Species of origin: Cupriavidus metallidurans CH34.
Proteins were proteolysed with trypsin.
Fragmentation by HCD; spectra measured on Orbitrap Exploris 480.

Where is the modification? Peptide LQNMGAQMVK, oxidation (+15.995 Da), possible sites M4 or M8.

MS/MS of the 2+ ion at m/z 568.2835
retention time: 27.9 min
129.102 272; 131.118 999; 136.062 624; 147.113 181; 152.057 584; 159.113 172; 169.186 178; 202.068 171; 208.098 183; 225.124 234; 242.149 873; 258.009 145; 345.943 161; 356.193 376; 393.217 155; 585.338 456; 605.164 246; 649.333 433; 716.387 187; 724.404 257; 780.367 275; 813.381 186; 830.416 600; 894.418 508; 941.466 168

So it is M8: LQNMGAQM[+15.9949]VK. Checked against y3 at 393.217 and y6 at 649.333: M8 fits, no fit for M4.

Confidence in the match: 99%
Annotation: 147.113 = y1; 393.217 = y3; 649.333 = y6; 780.367 = y7; 894.418 = y8; 242.149 = b2; 356.193 = b3; 129.102 = y1-H2O; 585.338 = y6-CH4SO; 830.416 = y8-CH4SO; 225.124 = b2-NH3